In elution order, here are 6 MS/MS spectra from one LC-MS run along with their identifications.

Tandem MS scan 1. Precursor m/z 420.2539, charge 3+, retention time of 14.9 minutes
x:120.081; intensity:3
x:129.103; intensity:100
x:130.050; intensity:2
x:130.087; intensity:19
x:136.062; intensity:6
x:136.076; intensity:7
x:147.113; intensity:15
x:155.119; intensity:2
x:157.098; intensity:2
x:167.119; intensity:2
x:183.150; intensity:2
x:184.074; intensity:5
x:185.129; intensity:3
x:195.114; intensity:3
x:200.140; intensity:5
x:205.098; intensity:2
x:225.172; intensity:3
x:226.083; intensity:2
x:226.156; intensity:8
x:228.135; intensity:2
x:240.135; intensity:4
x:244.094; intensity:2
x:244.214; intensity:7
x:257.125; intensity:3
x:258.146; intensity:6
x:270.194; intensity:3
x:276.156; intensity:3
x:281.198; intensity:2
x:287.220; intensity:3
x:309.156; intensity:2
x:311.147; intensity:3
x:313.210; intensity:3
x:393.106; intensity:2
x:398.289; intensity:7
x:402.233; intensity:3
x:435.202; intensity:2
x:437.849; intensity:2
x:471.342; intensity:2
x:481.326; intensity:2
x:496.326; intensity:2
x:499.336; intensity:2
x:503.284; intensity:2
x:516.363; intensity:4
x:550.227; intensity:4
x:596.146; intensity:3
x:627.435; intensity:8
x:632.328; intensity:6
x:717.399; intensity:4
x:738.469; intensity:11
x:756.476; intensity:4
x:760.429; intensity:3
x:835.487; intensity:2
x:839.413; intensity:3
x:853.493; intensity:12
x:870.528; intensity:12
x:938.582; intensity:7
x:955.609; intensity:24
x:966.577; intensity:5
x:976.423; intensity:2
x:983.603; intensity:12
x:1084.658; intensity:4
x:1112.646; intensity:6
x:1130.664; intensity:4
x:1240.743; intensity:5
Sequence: RLKTKENLEK - 0.99
Taxon: Homo sapiens
Ions assigned:
x:120.081; intensity:3; ann:?
x:129.103; intensity:100; ann:y1-H2O
x:130.050; intensity:2; ann:?
x:130.087; intensity:19; ann:y1-NH3
x:136.062; intensity:6; ann:?
x:136.076; intensity:7; ann:?
x:147.113; intensity:15; ann:y1
x:155.119; intensity:2; ann:?
x:157.098; intensity:2; ann:?
x:167.119; intensity:2; ann:?
x:183.150; intensity:2; ann:?
x:184.074; intensity:5; ann:?
x:185.129; intensity:3; ann:?
x:195.114; intensity:3; ann:?
x:200.140; intensity:5; ann:?
x:205.098; intensity:2; ann:?
x:225.172; intensity:3; ann:?
x:226.083; intensity:2; ann:?
x:226.156; intensity:8; ann:?
x:228.135; intensity:2; ann:?
x:240.135; intensity:4; ann:?
x:244.094; intensity:2; ann:?
x:244.214; intensity:7; ann:?
x:257.125; intensity:3; ann:?
x:258.146; intensity:6; ann:y2-H2O
x:270.194; intensity:3; ann:b2
x:276.156; intensity:3; ann:y2
x:281.198; intensity:2; ann:?
x:287.220; intensity:3; ann:?
x:309.156; intensity:2; ann:?
x:311.147; intensity:3; ann:?
x:313.210; intensity:3; ann:?
x:393.106; intensity:2; ann:?
x:398.289; intensity:7; ann:b3
x:402.233; intensity:3; ann:?
x:435.202; intensity:2; ann:?
x:437.849; intensity:2; ann:?
x:471.342; intensity:2; ann:a4
x:481.326; intensity:2; ann:b4-H2O
x:496.326; intensity:2; ann:?
x:499.336; intensity:2; ann:b4
x:503.284; intensity:2; ann:y4
x:516.363; intensity:4; ann:?
x:550.227; intensity:4; ann:?
x:596.146; intensity:3; ann:?
x:627.435; intensity:8; ann:b5
x:632.328; intensity:6; ann:y5
x:717.399; intensity:4; ann:?
x:738.469; intensity:11; ann:b6-H2O
x:756.476; intensity:4; ann:b6
x:760.429; intensity:3; ann:y6
x:835.487; intensity:2; ann:?
x:839.413; intensity:3; ann:?
x:853.493; intensity:12; ann:b7-NH3
x:870.528; intensity:12; ann:?
x:938.582; intensity:7; ann:?
x:955.609; intensity:24; ann:a8
x:966.577; intensity:5; ann:b8-NH3
x:976.423; intensity:2; ann:?
x:983.603; intensity:12; ann:b8
x:1084.658; intensity:4; ann:a9
x:1112.646; intensity:6; ann:b9
x:1130.664; intensity:4; ann:?
x:1240.743; intensity:5; ann:?

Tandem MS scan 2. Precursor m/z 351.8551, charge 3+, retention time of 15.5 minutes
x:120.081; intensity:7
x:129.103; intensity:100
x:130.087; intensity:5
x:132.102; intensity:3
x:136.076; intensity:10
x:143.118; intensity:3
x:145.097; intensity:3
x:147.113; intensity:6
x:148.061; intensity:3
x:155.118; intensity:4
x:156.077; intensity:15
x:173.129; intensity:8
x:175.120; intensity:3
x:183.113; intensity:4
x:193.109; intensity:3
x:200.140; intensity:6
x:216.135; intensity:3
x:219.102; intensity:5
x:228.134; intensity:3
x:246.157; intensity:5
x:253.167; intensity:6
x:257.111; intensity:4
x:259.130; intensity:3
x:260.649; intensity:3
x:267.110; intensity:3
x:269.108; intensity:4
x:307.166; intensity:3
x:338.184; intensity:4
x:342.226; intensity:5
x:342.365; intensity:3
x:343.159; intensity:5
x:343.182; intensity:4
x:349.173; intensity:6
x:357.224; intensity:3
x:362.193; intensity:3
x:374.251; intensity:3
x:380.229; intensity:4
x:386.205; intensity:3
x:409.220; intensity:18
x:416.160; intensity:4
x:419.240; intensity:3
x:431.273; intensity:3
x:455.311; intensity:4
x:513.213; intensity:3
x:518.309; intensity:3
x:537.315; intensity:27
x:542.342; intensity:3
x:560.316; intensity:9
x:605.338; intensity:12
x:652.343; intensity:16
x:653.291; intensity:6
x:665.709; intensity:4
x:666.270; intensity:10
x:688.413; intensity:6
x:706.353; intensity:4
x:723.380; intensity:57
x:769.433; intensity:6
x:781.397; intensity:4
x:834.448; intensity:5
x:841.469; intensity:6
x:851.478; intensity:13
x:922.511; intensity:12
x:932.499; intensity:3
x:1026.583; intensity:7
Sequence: MAKADKARY - 0.99
Taxon: Homo sapiens
Ions assigned:
x:120.081; intensity:7; ann:?
x:129.103; intensity:100; ann:?
x:130.087; intensity:5; ann:?
x:132.102; intensity:3; ann:?
x:136.076; intensity:10; ann:immonium Y
x:143.118; intensity:3; ann:?
x:145.097; intensity:3; ann:?
x:147.113; intensity:6; ann:?
x:148.061; intensity:3; ann:?
x:155.118; intensity:4; ann:?
x:156.077; intensity:15; ann:?
x:173.129; intensity:8; ann:?
x:175.120; intensity:3; ann:?
x:183.113; intensity:4; ann:?
x:193.109; intensity:3; ann:?
x:200.140; intensity:6; ann:?
x:216.135; intensity:3; ann:?
x:219.102; intensity:5; ann:?
x:228.134; intensity:3; ann:?
x:246.157; intensity:5; ann:?
x:253.167; intensity:6; ann:?
x:257.111; intensity:4; ann:?
x:259.130; intensity:3; ann:?
x:260.649; intensity:3; ann:y4-NH3++
x:267.110; intensity:3; ann:?
x:269.108; intensity:4; ann:?
x:307.166; intensity:3; ann:?
x:338.184; intensity:4; ann:y2
x:342.226; intensity:5; ann:?
x:342.365; intensity:3; ann:?
x:343.159; intensity:5; ann:?
x:343.182; intensity:4; ann:?
x:349.173; intensity:6; ann:?
x:357.224; intensity:3; ann:?
x:362.193; intensity:3; ann:y6++
x:374.251; intensity:3; ann:?
x:380.229; intensity:4; ann:?
x:386.205; intensity:3; ann:internal AKAD
x:409.220; intensity:18; ann:y3
x:416.160; intensity:4; ann:?
x:419.240; intensity:3; ann:?
x:431.273; intensity:3; ann:?
x:455.311; intensity:4; ann:?
x:513.213; intensity:3; ann:?
x:518.309; intensity:3; ann:?
x:537.315; intensity:27; ann:y4
x:542.342; intensity:3; ann:?
x:560.316; intensity:9; ann:?
x:605.338; intensity:12; ann:?
x:652.343; intensity:16; ann:y5
x:653.291; intensity:6; ann:?
x:665.709; intensity:4; ann:?
x:666.270; intensity:10; ann:?
x:688.413; intensity:6; ann:?
x:706.353; intensity:4; ann:y6-NH3
x:723.380; intensity:57; ann:y6
x:769.433; intensity:6; ann:?
x:781.397; intensity:4; ann:?
x:834.448; intensity:5; ann:y7-NH3
x:841.469; intensity:6; ann:?
x:851.478; intensity:13; ann:y7
x:922.511; intensity:12; ann:y8
x:932.499; intensity:3; ann:?
x:1026.583; intensity:7; ann:?

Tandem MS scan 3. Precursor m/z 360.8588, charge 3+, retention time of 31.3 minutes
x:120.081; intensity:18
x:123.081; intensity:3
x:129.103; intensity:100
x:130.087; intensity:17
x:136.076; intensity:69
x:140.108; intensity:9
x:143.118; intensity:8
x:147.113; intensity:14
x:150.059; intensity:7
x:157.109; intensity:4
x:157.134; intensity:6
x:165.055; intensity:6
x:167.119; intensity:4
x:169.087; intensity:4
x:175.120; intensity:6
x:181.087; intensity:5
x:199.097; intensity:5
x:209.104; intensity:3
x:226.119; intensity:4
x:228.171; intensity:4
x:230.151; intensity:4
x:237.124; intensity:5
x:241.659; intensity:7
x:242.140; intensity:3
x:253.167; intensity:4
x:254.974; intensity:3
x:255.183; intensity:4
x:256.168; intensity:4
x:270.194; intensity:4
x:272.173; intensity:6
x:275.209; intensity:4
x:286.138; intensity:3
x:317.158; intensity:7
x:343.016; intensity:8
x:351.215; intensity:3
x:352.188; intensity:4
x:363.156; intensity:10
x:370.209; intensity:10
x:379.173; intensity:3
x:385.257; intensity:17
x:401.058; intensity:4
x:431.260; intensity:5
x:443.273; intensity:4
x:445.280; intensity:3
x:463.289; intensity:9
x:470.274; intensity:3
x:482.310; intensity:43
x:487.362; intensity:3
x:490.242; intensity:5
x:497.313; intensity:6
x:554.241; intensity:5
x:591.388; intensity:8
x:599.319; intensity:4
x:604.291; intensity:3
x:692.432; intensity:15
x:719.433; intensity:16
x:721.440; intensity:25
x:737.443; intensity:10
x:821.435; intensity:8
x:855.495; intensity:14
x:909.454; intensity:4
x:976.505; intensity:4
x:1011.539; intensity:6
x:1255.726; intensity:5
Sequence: KM(ox)DAHPPRL - 0.90
Ions assigned:
x:120.081; intensity:18; ann:?
x:123.081; intensity:3; ann:?
x:129.103; intensity:100; ann:?
x:130.087; intensity:17; ann:?
x:136.076; intensity:69; ann:?
x:140.108; intensity:9; ann:?
x:143.118; intensity:8; ann:?
x:147.113; intensity:14; ann:?
x:150.059; intensity:7; ann:?
x:157.109; intensity:4; ann:?
x:157.134; intensity:6; ann:?
x:165.055; intensity:6; ann:?
x:167.119; intensity:4; ann:?
x:169.087; intensity:4; ann:?
x:175.120; intensity:6; ann:?
x:181.087; intensity:5; ann:?
x:199.097; intensity:5; ann:?
x:209.104; intensity:3; ann:?
x:226.119; intensity:4; ann:?
x:228.171; intensity:4; ann:?
x:230.151; intensity:4; ann:?
x:237.124; intensity:5; ann:?
x:241.659; intensity:7; ann:y4++
x:242.140; intensity:3; ann:?
x:253.167; intensity:4; ann:?
x:254.974; intensity:3; ann:?
x:255.183; intensity:4; ann:?
x:256.168; intensity:4; ann:?
x:270.194; intensity:4; ann:y2-H2O
x:272.173; intensity:6; ann:?
x:275.209; intensity:4; ann:?
x:286.138; intensity:3; ann:?
x:317.158; intensity:7; ann:?
x:343.016; intensity:8; ann:?
x:351.215; intensity:3; ann:?
x:352.188; intensity:4; ann:?
x:363.156; intensity:10; ann:?
x:370.209; intensity:10; ann:?
x:379.173; intensity:3; ann:?
x:385.257; intensity:17; ann:y3
x:401.058; intensity:4; ann:?
x:431.260; intensity:5; ann:?
x:443.273; intensity:4; ann:?
x:445.280; intensity:3; ann:?
x:463.289; intensity:9; ann:?
x:470.274; intensity:3; ann:?
x:482.310; intensity:43; ann:y4
x:487.362; intensity:3; ann:?
x:490.242; intensity:5; ann:?
x:497.313; intensity:6; ann:?
x:554.241; intensity:5; ann:?
x:591.388; intensity:8; ann:?
x:599.319; intensity:4; ann:?
x:604.291; intensity:3; ann:?
x:692.432; intensity:15; ann:?
x:719.433; intensity:16; ann:?
x:721.440; intensity:25; ann:?
x:737.443; intensity:10; ann:?
x:821.435; intensity:8; ann:?
x:855.495; intensity:14; ann:?
x:909.454; intensity:4; ann:?
x:976.505; intensity:4; ann:?
x:1011.539; intensity:6; ann:?
x:1255.726; intensity:5; ann:?

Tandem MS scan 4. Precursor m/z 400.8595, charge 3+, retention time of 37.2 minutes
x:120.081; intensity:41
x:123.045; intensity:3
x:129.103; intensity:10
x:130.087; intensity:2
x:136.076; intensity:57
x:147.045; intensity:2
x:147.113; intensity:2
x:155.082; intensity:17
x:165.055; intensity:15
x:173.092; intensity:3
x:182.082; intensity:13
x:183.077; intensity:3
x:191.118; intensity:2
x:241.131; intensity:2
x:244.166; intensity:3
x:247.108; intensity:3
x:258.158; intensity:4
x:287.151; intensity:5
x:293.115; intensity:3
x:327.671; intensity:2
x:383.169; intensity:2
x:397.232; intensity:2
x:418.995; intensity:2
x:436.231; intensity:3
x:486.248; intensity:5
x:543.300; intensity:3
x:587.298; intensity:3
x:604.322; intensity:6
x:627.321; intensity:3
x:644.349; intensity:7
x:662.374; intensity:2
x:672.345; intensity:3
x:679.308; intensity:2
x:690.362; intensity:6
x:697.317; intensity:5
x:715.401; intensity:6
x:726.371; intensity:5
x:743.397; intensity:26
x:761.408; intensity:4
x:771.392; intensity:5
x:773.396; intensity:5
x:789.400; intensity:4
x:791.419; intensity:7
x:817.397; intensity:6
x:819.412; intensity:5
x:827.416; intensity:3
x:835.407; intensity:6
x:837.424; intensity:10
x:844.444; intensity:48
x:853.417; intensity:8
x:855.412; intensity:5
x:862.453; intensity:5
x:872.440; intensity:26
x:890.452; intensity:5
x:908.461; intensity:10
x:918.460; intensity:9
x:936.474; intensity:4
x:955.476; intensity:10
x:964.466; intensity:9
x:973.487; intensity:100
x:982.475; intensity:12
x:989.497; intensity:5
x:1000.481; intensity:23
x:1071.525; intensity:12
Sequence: EAFRTREEY - 0.99
Taxon: Homo sapiens
Ions assigned:
x:120.081; intensity:41; ann:immonium F
x:123.045; intensity:3; ann:?
x:129.103; intensity:10; ann:?
x:130.087; intensity:2; ann:?
x:136.076; intensity:57; ann:immonium Y
x:147.045; intensity:2; ann:?
x:147.113; intensity:2; ann:?
x:155.082; intensity:17; ann:?
x:165.055; intensity:15; ann:?
x:173.092; intensity:3; ann:a2
x:182.082; intensity:13; ann:y1
x:183.077; intensity:3; ann:b2-H2O
x:191.118; intensity:2; ann:?
x:241.131; intensity:2; ann:?
x:244.166; intensity:3; ann:?
x:247.108; intensity:3; ann:?
x:258.158; intensity:4; ann:internal RT
x:287.151; intensity:5; ann:?
x:293.115; intensity:3; ann:y2-H2O
x:327.671; intensity:2; ann:?
x:383.169; intensity:2; ann:?
x:397.232; intensity:2; ann:?
x:418.995; intensity:2; ann:?
x:436.231; intensity:3; ann:?
x:486.248; intensity:5; ann:b4-H2O
x:543.300; intensity:3; ann:internal RTRE
x:587.298; intensity:3; ann:b5-H2O
x:604.322; intensity:6; ann:?
x:627.321; intensity:3; ann:?
x:644.349; intensity:7; ann:?
x:662.374; intensity:2; ann:?
x:672.345; intensity:3; ann:?
x:679.308; intensity:2; ann:y5-H2O
x:690.362; intensity:6; ann:?
x:697.317; intensity:5; ann:y5
x:715.401; intensity:6; ann:?
x:726.371; intensity:5; ann:?
x:743.397; intensity:26; ann:b6-H2O
x:761.408; intensity:4; ann:b6
x:771.392; intensity:5; ann:?
x:773.396; intensity:5; ann:?
x:789.400; intensity:4; ann:?
x:791.419; intensity:7; ann:?
x:817.397; intensity:6; ann:?
x:819.412; intensity:5; ann:?
x:827.416; intensity:3; ann:?
x:835.407; intensity:6; ann:y6-H2O
x:837.424; intensity:10; ann:?
x:844.444; intensity:48; ann:?
x:853.417; intensity:8; ann:y6
x:855.412; intensity:5; ann:?
x:862.453; intensity:5; ann:a7
x:872.440; intensity:26; ann:b7-H2O
x:890.452; intensity:5; ann:b7
x:908.461; intensity:10; ann:?
x:918.460; intensity:9; ann:?
x:936.474; intensity:4; ann:?
x:955.476; intensity:10; ann:?
x:964.466; intensity:9; ann:?
x:973.487; intensity:100; ann:?
x:982.475; intensity:12; ann:y7-H2O
x:989.497; intensity:5; ann:?
x:1000.481; intensity:23; ann:y7
x:1071.525; intensity:12; ann:y8

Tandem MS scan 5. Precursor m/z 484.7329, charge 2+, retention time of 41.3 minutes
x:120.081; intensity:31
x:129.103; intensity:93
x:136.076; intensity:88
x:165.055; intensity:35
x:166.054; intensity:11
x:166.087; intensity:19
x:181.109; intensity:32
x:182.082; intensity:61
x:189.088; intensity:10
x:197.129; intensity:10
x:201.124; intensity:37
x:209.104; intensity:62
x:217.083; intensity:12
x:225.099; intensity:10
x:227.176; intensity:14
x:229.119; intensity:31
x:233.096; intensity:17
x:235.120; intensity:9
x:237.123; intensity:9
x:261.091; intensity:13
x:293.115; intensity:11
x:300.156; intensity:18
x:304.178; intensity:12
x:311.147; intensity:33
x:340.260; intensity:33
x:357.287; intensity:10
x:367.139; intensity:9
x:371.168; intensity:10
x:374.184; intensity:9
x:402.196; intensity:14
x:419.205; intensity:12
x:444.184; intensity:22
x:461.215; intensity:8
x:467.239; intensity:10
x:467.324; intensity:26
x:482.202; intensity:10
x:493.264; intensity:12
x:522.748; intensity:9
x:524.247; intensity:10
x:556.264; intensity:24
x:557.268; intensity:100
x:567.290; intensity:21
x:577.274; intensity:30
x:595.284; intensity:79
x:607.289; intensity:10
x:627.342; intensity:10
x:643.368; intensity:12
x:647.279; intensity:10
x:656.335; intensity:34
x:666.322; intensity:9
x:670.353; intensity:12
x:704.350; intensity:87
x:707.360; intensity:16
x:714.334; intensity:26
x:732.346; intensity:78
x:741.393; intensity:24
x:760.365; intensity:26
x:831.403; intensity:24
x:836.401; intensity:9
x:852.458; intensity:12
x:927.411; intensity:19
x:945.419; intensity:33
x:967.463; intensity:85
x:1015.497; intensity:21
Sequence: HALGESHAF - 0.99
Taxon: Homo sapiens
Ions assigned:
x:120.081; intensity:31; ann:immonium F
x:129.103; intensity:93; ann:?
x:136.076; intensity:88; ann:?
x:165.055; intensity:35; ann:?
x:166.054; intensity:11; ann:?
x:166.087; intensity:19; ann:y1
x:181.109; intensity:32; ann:a2
x:182.082; intensity:61; ann:?
x:189.088; intensity:10; ann:?
x:197.129; intensity:10; ann:?
x:201.124; intensity:37; ann:?
x:209.104; intensity:62; ann:b2
x:217.083; intensity:12; ann:?
x:225.099; intensity:10; ann:?
x:227.176; intensity:14; ann:?
x:229.119; intensity:31; ann:?
x:233.096; intensity:17; ann:?
x:235.120; intensity:9; ann:?
x:237.123; intensity:9; ann:y2
x:261.091; intensity:13; ann:?
x:293.115; intensity:11; ann:?
x:300.156; intensity:18; ann:internal LGE
x:304.178; intensity:12; ann:b3-H2O
x:311.147; intensity:33; ann:?
x:340.260; intensity:33; ann:?
x:357.287; intensity:10; ann:?
x:367.139; intensity:9; ann:?
x:371.168; intensity:10; ann:?
x:374.184; intensity:9; ann:y3
x:402.196; intensity:14; ann:b8++
x:419.205; intensity:12; ann:?
x:444.184; intensity:22; ann:?
x:461.215; intensity:8; ann:y4
x:467.239; intensity:10; ann:?
x:467.324; intensity:26; ann:?
x:482.202; intensity:10; ann:?
x:493.264; intensity:12; ann:?
x:522.748; intensity:9; ann:?
x:524.247; intensity:10; ann:?
x:556.264; intensity:24; ann:?
x:557.268; intensity:100; ann:?
x:567.290; intensity:21; ann:a6
x:577.274; intensity:30; ann:b6-H2O
x:595.284; intensity:79; ann:b6
x:607.289; intensity:10; ann:?
x:627.342; intensity:10; ann:?
x:643.368; intensity:12; ann:?
x:647.279; intensity:10; ann:y6
x:656.335; intensity:34; ann:?
x:666.322; intensity:9; ann:?
x:670.353; intensity:12; ann:?
x:704.350; intensity:87; ann:a7
x:707.360; intensity:16; ann:?
x:714.334; intensity:26; ann:b7-H2O
x:732.346; intensity:78; ann:b7
x:741.393; intensity:24; ann:?
x:760.365; intensity:26; ann:y7
x:831.403; intensity:24; ann:y8
x:836.401; intensity:9; ann:?
x:852.458; intensity:12; ann:?
x:927.411; intensity:19; ann:?
x:945.419; intensity:33; ann:?
x:967.463; intensity:85; ann:?
x:1015.497; intensity:21; ann:?

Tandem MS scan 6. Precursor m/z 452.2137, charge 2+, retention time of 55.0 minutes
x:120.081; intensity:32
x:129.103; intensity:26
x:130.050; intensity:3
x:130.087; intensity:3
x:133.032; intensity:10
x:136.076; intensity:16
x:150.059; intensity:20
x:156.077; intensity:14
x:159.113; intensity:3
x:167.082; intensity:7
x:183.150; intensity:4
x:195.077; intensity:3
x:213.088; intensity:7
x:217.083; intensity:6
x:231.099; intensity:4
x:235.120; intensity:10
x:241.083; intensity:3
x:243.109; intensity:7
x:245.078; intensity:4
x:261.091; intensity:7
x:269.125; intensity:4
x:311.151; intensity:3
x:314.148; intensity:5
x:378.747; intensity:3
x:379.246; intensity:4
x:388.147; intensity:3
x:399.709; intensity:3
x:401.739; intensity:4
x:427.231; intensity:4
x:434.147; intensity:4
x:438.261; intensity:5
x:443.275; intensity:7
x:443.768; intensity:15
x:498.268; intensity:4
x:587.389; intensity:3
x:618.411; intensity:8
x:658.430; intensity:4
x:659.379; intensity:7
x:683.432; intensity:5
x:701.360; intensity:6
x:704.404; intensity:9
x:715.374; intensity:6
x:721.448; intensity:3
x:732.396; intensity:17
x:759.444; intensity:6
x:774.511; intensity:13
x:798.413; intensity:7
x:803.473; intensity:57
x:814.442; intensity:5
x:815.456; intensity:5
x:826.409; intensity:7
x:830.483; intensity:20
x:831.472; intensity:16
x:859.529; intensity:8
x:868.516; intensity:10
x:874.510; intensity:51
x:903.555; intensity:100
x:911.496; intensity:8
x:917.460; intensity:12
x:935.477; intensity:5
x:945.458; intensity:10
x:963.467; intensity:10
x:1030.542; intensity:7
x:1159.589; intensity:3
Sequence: EEFALASH - 0.90
Taxon: Homo sapiens
Ions assigned:
x:120.081; intensity:32; ann:immonium F
x:129.103; intensity:26; ann:?
x:130.050; intensity:3; ann:?
x:130.087; intensity:3; ann:?
x:133.032; intensity:10; ann:?
x:136.076; intensity:16; ann:?
x:150.059; intensity:20; ann:?
x:156.077; intensity:14; ann:y1
x:159.113; intensity:3; ann:?
x:167.082; intensity:7; ann:?
x:183.150; intensity:4; ann:?
x:195.077; intensity:3; ann:?
x:213.088; intensity:7; ann:?
x:217.083; intensity:6; ann:?
x:231.099; intensity:4; ann:a2
x:235.120; intensity:10; ann:?
x:241.083; intensity:3; ann:b2-H2O
x:243.109; intensity:7; ann:y2
x:245.078; intensity:4; ann:?
x:261.091; intensity:7; ann:?
x:269.125; intensity:4; ann:?
x:311.151; intensity:3; ann:?
x:314.148; intensity:5; ann:y3
x:378.747; intensity:3; ann:?
x:379.246; intensity:4; ann:?
x:388.147; intensity:3; ann:b3-H2O
x:399.709; intensity:3; ann:?
x:401.739; intensity:4; ann:?
x:427.231; intensity:4; ann:y4
x:434.147; intensity:4; ann:?
x:438.261; intensity:5; ann:?
x:443.275; intensity:7; ann:?
x:443.768; intensity:15; ann:?
x:498.268; intensity:4; ann:y5
x:587.389; intensity:3; ann:?
x:618.411; intensity:8; ann:?
x:658.430; intensity:4; ann:?
x:659.379; intensity:7; ann:?
x:683.432; intensity:5; ann:?
x:701.360; intensity:6; ann:?
x:704.404; intensity:9; ann:?
x:715.374; intensity:6; ann:?
x:721.448; intensity:3; ann:?
x:732.396; intensity:17; ann:?
x:759.444; intensity:6; ann:?
x:774.511; intensity:13; ann:?
x:798.413; intensity:7; ann:?
x:803.473; intensity:57; ann:?
x:814.442; intensity:5; ann:?
x:815.456; intensity:5; ann:?
x:826.409; intensity:7; ann:?
x:830.483; intensity:20; ann:?
x:831.472; intensity:16; ann:?
x:859.529; intensity:8; ann:?
x:868.516; intensity:10; ann:?
x:874.510; intensity:51; ann:?
x:903.555; intensity:100; ann:?
x:911.496; intensity:8; ann:?
x:917.460; intensity:12; ann:?
x:935.477; intensity:5; ann:?
x:945.458; intensity:10; ann:?
x:963.467; intensity:10; ann:?
x:1030.542; intensity:7; ann:?
x:1159.589; intensity:3; ann:?

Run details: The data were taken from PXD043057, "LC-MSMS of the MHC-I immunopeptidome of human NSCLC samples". Biological source: Homo sapiens. Conditions of this sample: material: lung tumor tissue; clinical group: non-small cell lung carcinoma; extract: MHC class I immunoprecipitation (W6/32), eluted peptides. Peptides analyzed as is, no protease digest. The mass spectrometer used for acquisition was orbitrap.